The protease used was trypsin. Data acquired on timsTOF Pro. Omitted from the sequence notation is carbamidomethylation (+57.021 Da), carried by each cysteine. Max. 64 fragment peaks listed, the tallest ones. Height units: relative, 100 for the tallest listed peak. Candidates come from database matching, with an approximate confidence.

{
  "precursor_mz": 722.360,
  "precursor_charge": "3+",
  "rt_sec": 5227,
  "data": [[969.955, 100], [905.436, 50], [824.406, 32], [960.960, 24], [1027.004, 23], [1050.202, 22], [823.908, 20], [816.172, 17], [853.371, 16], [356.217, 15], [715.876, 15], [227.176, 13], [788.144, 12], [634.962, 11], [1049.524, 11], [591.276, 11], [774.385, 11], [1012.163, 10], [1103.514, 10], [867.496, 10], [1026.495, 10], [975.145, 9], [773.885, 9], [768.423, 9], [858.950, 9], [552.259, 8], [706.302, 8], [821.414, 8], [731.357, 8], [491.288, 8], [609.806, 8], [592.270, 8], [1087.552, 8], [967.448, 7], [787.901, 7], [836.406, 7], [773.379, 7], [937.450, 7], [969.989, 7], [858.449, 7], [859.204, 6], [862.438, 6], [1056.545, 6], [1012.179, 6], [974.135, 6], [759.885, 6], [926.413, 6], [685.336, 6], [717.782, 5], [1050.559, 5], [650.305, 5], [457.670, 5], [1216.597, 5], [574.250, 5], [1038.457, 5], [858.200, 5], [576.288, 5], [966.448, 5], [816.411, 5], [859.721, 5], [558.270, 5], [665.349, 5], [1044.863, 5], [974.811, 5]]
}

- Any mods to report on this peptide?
  No, none.

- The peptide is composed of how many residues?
  Peptide length = 19 residues.

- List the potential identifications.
  LIEYTDTILHIFDTNGDGK
Confidence: 0.99

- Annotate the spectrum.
  m/z 227.176: b2
m/z 356.217: b3
m/z 552.259: y10 2+
m/z 574.250: y6-NH3
m/z 591.276: y6
m/z 665.349: y12 2+
m/z 706.302: y7
m/z 715.876: y13 2+
m/z 773.379: y14 2+
m/z 773.885: y14 2+ M+1
m/z 774.385: y14 2+ M+2
m/z 787.901: b13 2+
m/z 823.908: y15 2+
m/z 824.406: y15 2+ M+1
m/z 836.406: b7
m/z 853.371: y8
m/z 905.436: y16 2+
m/z 960.960: y17-H2O 2+
m/z 966.448: y9
m/z 969.955: y17 2+
m/z 1026.495: y18 2+
m/z 1027.004: y18 2+ M+1
m/z 1103.514: y10
m/z 1216.597: y11